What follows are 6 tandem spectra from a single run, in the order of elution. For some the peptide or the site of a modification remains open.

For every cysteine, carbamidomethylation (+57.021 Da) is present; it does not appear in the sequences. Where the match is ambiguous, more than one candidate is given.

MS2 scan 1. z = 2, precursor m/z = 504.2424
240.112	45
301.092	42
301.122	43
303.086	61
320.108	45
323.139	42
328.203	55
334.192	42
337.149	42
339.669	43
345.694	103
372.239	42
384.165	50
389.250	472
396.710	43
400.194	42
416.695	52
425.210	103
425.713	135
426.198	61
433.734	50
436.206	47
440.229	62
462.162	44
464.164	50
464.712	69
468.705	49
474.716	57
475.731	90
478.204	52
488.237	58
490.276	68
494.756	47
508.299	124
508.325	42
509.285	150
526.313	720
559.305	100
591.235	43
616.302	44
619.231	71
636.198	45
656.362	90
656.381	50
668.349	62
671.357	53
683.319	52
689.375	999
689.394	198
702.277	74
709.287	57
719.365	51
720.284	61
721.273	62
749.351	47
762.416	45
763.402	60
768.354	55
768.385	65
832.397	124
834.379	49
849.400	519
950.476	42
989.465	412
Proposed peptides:
1) GTCYHTLR	almost certain, 98%
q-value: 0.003
Precursor neutral mass: 1006.470 Da
Order taken from the database: L7-R8
Assignments:
240.112	45 [none]
301.092	42 [b3-H2O]
301.122	43 [none]
303.086	61 [none]
320.108	45 [none]
323.139	42 [none]
328.203	55 [none]
334.192	42 [none]
337.149	42 [none]
339.669	43 [none]
345.694	103 [none]
372.239	42 [none]
384.165	50 [none]
389.250	472 [y3]
396.710	43 [none]
400.194	42 [none]
416.695	52 [y6-NH3^2]
425.210	103 [y6^2]
425.713	135 [none]
426.198	61 [none]
433.734	50 [none]
436.206	47 [none]
440.229	62 [none]
462.162	44 [none]
464.164	50 [b4-H2O]
464.712	69 [none]
468.705	49 [none]
474.716	57 [none]
475.731	90 [y7^2]
478.204	52 [none]
488.237	58 [none]
490.276	68 [none]
494.756	47 [none]
508.299	124 [y4-H2O]
508.325	42 [none]
509.285	150 [y4-NH3]
526.313	720 [y4]
559.305	100 [none]
591.235	43 [a5]
616.302	44 [none]
619.231	71 [b5]
636.198	45 [none]
656.362	90 [none]
656.381	50 [none]
668.349	62 [none]
671.357	53 [y5-H2O]
683.319	52 [none]
689.375	999 [y5]
689.394	198 [none]
702.277	74 [b6-H2O]
709.287	57 [none]
719.365	51 [none]
720.284	61 [b6]
721.273	62 [none]
749.351	47 [none]
762.416	45 [none]
763.402	60 [none]
768.354	55 [none]
768.385	65 [none]
832.397	124 [none]
834.379	49 [none]
849.400	519 [y6]
950.476	42 [none]
989.465	412 [none]

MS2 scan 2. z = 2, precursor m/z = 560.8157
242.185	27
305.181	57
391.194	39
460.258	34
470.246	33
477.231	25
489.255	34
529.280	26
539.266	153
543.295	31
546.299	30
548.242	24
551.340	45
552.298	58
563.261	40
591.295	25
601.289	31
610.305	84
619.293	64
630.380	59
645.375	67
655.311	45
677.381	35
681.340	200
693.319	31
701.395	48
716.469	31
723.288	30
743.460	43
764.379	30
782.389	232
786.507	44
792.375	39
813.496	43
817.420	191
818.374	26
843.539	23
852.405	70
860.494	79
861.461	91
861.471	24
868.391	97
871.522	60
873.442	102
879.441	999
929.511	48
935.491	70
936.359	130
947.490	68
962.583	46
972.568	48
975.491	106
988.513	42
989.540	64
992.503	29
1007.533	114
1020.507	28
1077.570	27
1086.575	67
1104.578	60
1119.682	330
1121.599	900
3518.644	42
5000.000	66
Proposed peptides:
1) LKPTAAFMGGK	almost certain, 98%
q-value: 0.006
Precursor neutral mass: 1119.617 Da
Order taken from the database: F7-K11
Assignments:
242.185	27 [b2]
305.181	57 [none]
391.194	39 [none]
460.258	34 [none]
470.246	33 [none]
477.231	25 [none]
489.255	34 [none]
529.280	26 [none]
539.266	153 [y5]
543.295	31 [none]
546.299	30 [none]
548.242	24 [none]
551.340	45 [none]
552.298	58 [prec-NH3^2]
563.261	40 [none]
591.295	25 [none]
601.289	31 [none]
610.305	84 [y6]
619.293	64 [int. PTAAFM]
630.380	59 [none]
645.375	67 [none]
655.311	45 [none]
677.381	35 [none]
681.340	200 [y7]
693.319	31 [none]
701.395	48 [none]
716.469	31 [none]
723.288	30 [none]
743.460	43 [none]
764.379	30 [y8-H2O]
782.389	232 [y8]
786.507	44 [none]
792.375	39 [none]
813.496	43 [none]
817.420	191 [none]
818.374	26 [none]
843.539	23 [none]
852.405	70 [none]
860.494	79 [none]
861.461	91 [none]
861.471	24 [none]
868.391	97 [none]
871.522	60 [none]
873.442	102 [none]
879.441	999 [y9]
929.511	48 [none]
935.491	70 [none]
936.359	130 [none]
947.490	68 [none]
962.583	46 [none]
972.568	48 [none]
975.491	106 [none]
988.513	42 [none]
989.540	64 [none]
992.503	29 [none]
1007.533	114 [y10]
1020.507	28 [none]
1077.570	27 [none]
1086.575	67 [none]
1104.578	60 [none]
1119.682	330 [none]
1121.599	900 [none]
3518.644	42 [none]
5000.000	66 [none]

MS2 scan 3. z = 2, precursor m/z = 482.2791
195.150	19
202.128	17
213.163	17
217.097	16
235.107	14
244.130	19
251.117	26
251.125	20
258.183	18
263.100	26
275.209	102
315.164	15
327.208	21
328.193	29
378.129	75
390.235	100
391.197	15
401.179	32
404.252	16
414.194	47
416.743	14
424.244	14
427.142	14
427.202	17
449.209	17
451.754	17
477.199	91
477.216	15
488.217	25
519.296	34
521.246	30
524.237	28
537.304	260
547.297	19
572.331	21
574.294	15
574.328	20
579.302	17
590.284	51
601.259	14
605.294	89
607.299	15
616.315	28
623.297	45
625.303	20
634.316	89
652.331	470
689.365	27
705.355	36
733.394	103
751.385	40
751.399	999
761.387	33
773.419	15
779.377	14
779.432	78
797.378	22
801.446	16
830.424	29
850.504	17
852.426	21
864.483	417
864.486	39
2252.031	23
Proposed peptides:
1) VLVDFDKK	highly likely, 95%
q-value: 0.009
Precursor neutral mass: 962.544 Da
Order taken from the database: none
Assignments:
195.150	19 [b2-H2O]
202.128	17 [none]
213.163	17 [b2]
217.097	16 [none]
235.107	14 [none]
244.130	19 [int. DK]
251.117	26 [none]
251.125	20 [none]
258.183	18 [y2-NH3]
263.100	26 [none]
275.209	102 [y2]
315.164	15 [none]
327.208	21 [none]
328.193	29 [none]
378.129	75 [int. DFD]
390.235	100 [y3]
391.197	15 [int. FDK]
401.179	32 [none]
404.252	16 [none]
414.194	47 [none]
416.743	14 [none]
424.244	14 [none]
427.142	14 [none]
427.202	17 [none]
449.209	17 [none]
451.754	17 [none]
477.199	91 [int. VDFD]
477.216	15 [none]
488.217	25 [none]
519.296	34 [y4-H2O]
521.246	30 [none]
524.237	28 [none]
537.304	260 [y4]
547.297	19 [none]
572.331	21 [none]
574.294	15 [none]
574.328	20 [b5]
579.302	17 [none]
590.284	51 [none]
601.259	14 [none]
605.294	89 [none]
607.299	15 [none]
616.315	28 [none]
623.297	45 [none]
625.303	20 [none]
634.316	89 [y5-H2O]
652.331	470 [y5]
689.365	27 [none]
705.355	36 [none]
733.394	103 [y6-H2O]
751.385	40 [none]
751.399	999 [y6]
761.387	33 [none]
773.419	15 [none]
779.377	14 [none]
779.432	78 [none]
797.378	22 [none]
801.446	16 [none]
830.424	29 [none]
850.504	17 [none]
852.426	21 [none]
864.483	417 [y7]
864.486	39 [none]
2252.031	23 [none]

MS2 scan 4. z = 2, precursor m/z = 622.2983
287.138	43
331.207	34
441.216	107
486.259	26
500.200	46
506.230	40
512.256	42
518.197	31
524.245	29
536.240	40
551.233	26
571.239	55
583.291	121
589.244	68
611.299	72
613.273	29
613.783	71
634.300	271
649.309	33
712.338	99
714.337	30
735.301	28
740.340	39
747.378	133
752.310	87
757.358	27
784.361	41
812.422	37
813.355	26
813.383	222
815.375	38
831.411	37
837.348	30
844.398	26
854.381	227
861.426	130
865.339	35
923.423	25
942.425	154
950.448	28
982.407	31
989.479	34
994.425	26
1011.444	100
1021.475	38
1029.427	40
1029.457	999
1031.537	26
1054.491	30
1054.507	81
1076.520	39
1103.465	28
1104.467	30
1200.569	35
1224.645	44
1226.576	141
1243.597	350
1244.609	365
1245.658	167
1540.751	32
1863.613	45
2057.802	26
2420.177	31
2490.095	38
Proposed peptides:
1) TISETEAAYMK	almost certain, 99%
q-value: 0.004
Precursor neutral mass: 1242.582 Da
Order taken from the database: T1-I2, Y9-K11
Assignments:
287.138	43 [none]
331.207	34 [none]
441.216	107 [y3]
486.259	26 [none]
500.200	46 [none]
506.230	40 [y9-H2O^2]
512.256	42 [y4]
518.197	31 [none]
524.245	29 [none]
536.240	40 [none]
551.233	26 [none]
571.239	55 [none]
583.291	121 [y5]
589.244	68 [none]
611.299	72 [none]
613.273	29 [none]
613.783	71 [prec-NH3^2]
634.300	271 [none]
649.309	33 [none]
712.338	99 [y6]
714.337	30 [b7-H2O]
735.301	28 [none]
740.340	39 [none]
747.378	133 [none]
752.310	87 [none]
757.358	27 [none]
784.361	41 [none]
812.422	37 [none]
813.355	26 [none]
813.383	222 [y7]
815.375	38 [none]
831.411	37 [none]
837.348	30 [none]
844.398	26 [none]
854.381	227 [none]
861.426	130 [none]
865.339	35 [none]
923.423	25 [none]
942.425	154 [y8]
950.448	28 [none]
982.407	31 [none]
989.479	34 [none]
994.425	26 [none]
1011.444	100 [y9-H2O]
1021.475	38 [none]
1029.427	40 [none]
1029.457	999 [y9]
1031.537	26 [none]
1054.491	30 [none]
1054.507	81 [none]
1076.520	39 [none]
1103.465	28 [none]
1104.467	30 [none]
1200.569	35 [none]
1224.645	44 [none]
1226.576	141 [none]
1243.597	350 [prec]
1244.609	365 [prec 13C]
1245.658	167 [none]
1540.751	32 [none]
1863.613	45 [none]
2057.802	26 [none]
2420.177	31 [none]
2490.095	38 [none]

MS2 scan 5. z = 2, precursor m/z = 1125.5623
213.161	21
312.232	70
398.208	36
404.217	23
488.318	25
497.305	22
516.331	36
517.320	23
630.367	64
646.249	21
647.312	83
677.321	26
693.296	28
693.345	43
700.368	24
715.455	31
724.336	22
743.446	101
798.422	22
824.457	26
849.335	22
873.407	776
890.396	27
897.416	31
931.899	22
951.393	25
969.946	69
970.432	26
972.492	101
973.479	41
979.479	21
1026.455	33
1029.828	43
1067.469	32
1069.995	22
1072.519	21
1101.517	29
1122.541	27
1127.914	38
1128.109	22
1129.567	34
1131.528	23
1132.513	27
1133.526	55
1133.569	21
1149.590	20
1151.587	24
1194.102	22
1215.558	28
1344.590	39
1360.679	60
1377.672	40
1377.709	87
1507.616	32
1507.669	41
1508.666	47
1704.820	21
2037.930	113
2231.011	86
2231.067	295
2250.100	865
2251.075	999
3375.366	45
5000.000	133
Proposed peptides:
1) LVVFGNIYENEVPESAEGQR	about even, 55%
2) LVVFGNIYENEVPESADAQR	about even, 40%
Precursor neutral mass: 2249.110 Da
Assignments (best match):
213.161	21 [b2]
312.232	70 [b3]
398.208	36 [none]
404.217	23 [none]
488.318	25 [none]
497.305	22 [none]
516.331	36 [none]
517.320	23 [none]
630.367	64 [b6]
646.249	21 [none]
647.312	83 [y6]
677.321	26 [none]
693.296	28 [none]
693.345	43 [none]
700.368	24 [none]
715.455	31 [a7]
724.336	22 [none]
743.446	101 [b7]
798.422	22 [none]
824.457	26 [none]
849.335	22 [none]
873.407	776 [y8]
890.396	27 [none]
897.416	31 [none]
931.899	22 [none]
951.393	25 [none]
969.946	69 [y17^2]
970.432	26 [none]
972.492	101 [y9]
973.479	41 [none]
979.479	21 [none]
1026.455	33 [none]
1029.828	43 [none]
1067.469	32 [none]
1069.995	22 [none]
1072.519	21 [none]
1101.517	29 [y10]
1122.541	27 [none]
1127.914	38 [none]
1128.109	22 [none]
1129.567	34 [none]
1131.528	23 [none]
1132.513	27 [none]
1133.526	55 [none]
1133.569	21 [none]
1149.590	20 [b10]
1151.587	24 [none]
1194.102	22 [none]
1215.558	28 [y11]
1344.590	39 [y12]
1360.679	60 [b12-NH3]
1377.672	40 [none]
1377.709	87 [b12]
1507.616	32 [none]
1507.669	41 [y13]
1508.666	47 [y13 13C]
1704.820	21 [none]
2037.930	113 [y18]
2231.011	86 [none]
2231.067	295 [none]
2250.100	865 [prec]
2251.075	999 [none]
3375.366	45 [none]
5000.000	133 [none]

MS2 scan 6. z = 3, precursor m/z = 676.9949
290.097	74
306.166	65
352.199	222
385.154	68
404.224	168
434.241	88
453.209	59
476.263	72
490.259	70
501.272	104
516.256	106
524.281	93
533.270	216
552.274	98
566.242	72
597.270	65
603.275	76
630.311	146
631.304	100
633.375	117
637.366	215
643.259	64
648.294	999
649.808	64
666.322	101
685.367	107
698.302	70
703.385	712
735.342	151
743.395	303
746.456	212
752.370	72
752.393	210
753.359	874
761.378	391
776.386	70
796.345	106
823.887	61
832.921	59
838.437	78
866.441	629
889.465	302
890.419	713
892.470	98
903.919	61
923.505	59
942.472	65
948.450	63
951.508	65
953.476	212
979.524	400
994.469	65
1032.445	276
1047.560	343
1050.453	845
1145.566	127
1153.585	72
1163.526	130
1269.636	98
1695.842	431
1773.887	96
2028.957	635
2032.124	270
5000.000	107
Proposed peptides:
1) RDSTQSNSSSLLSM(+15.99)KSER	highly likely, 90%
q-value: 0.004
Precursor neutral mass: 2027.963 Da
Order taken from the database: R1-S8, M14-R18
Assignments:
290.097	74 [none]
306.166	65 [none]
352.199	222 [none]
385.154	68 [none]
404.224	168 [none]
434.241	88 [none]
453.209	59 [none]
476.263	72 [none]
490.259	70 [y8^2]
501.272	104 [y4-H2O]
516.256	106 [none]
524.281	93 [none]
533.270	216 [none]
552.274	98 [none]
566.242	72 [none]
597.270	65 [none]
603.275	76 [none]
630.311	146 [none]
631.304	100 [none]
633.375	117 [none]
637.366	215 [none]
643.259	64 [none]
648.294	999 [none]
649.808	64 [none]
666.322	101 [y5]
685.367	107 [none]
698.302	70 [none]
703.385	712 [none]
735.342	151 [y6-H2O]
743.395	303 [none]
746.456	212 [none]
752.370	72 [none]
752.393	210 [none]
753.359	874 [y6]
761.378	391 [none]
776.386	70 [none]
796.345	106 [none]
823.887	61 [none]
832.921	59 [none]
838.437	78 [none]
866.441	629 [y7]
889.465	302 [none]
890.419	713 [none]
892.470	98 [none]
903.919	61 [none]
923.505	59 [none]
942.472	65 [none]
948.450	63 [none]
951.508	65 [none]
953.476	212 [none]
979.524	400 [y8]
994.469	65 [none]
1032.445	276 [b10-H2O]
1047.560	343 [none]
1050.453	845 [b10]
1145.566	127 [none]
1153.585	72 [y10]
1163.526	130 [b11]
1269.636	98 [none]
1695.842	431 [none]
1773.887	96 [none]
2028.957	635 [prec]
2032.124	270 [none]
5000.000	107 [none]

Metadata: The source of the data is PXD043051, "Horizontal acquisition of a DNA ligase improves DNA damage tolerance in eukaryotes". This sample is of Adineta vaga origin. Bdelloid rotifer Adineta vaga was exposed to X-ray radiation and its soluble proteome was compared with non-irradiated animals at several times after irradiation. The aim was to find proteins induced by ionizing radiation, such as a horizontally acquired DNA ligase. Soluble protein extraction by Dounce lysis, dialysis, FASP tryptic digestion, nanoUHPLC (C18 25 cm) on timsTOF Pro (Bruker) nanoLC-MS/MS. Recorded for this sample: material: whole animal soluble protein extract. Proteolysis was carried out with trypsin. The instrument was timsTOF Pro.